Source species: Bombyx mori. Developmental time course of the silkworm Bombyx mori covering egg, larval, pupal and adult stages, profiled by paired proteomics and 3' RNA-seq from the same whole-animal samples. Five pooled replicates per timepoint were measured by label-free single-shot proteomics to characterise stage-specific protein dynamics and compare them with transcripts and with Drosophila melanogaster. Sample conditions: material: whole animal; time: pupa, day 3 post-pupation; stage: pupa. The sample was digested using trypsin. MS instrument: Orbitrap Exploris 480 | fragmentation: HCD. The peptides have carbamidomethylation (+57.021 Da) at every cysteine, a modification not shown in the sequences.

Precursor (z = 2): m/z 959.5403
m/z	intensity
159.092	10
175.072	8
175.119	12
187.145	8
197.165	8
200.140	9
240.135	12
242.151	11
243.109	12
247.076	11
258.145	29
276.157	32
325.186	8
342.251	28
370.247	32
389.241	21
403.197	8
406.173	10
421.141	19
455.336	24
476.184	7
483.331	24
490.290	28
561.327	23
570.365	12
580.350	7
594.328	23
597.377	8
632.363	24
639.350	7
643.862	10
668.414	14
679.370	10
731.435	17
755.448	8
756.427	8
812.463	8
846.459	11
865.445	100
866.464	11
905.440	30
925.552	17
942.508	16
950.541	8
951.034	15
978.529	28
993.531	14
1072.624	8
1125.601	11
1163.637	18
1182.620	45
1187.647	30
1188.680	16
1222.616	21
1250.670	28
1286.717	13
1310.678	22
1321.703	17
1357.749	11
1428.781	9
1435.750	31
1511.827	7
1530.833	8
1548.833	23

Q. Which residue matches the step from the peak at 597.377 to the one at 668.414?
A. Here the gap is 71.037, a match for alanine (A) with its residue mass of 71.037.

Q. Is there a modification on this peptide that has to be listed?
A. No, none to report.

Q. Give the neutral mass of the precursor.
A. 1917.066 Da, i.e. (m/z − 1.00728) × 2.

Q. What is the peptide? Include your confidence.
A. KAGIINASGLFDVAATIEK
How sure: firm

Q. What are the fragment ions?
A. y2 (276.157) | b4 (370.247) | y14 (1435.750) | b12 (1187.647) | y2-H2O (258.145) | a4 (342.251) | y12 (1250.670) | y4 (490.290) | y6 (632.363) | b5 (483.331) | a5 (455.336) | y5 (561.327) | b12 2+ (594.328) | y15 (1548.833) | y3 (389.241) | y11 (1163.637) | b10 (925.552) | y7 (731.435) | y13 (1321.703) | precursor-NH3 2+ (951.034) | y9 (993.531) | b7 (668.414) | b13 (1286.717) | b3-NH3 (240.135) | int AGI (242.151) | y8 (846.459) | b14 (1357.749) | b13 2+ (643.862) | b15 (1428.781) | b2 (200.140) | b8 (755.448) | b11 (1072.624) | y15-H2O (1530.833) | precursor-H2O 2+ (950.541) | b9 (812.463) | b6 (597.377) | b16-H2O (1511.827) | b6-NH3 (580.350)

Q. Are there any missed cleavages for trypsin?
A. missed=1; after K1.

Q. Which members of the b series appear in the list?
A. b2, b4, b5, b6, b7, b8, b9, b10, b11, b12, b13, b14 and b15.

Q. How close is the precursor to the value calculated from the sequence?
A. Computed m/z 959.5358, giving +4.6 ppm error.

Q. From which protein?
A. Odorant-binding protein 6 (OBP6, B8ZWK6), residues 114 to 132 (shared; other genes: 2).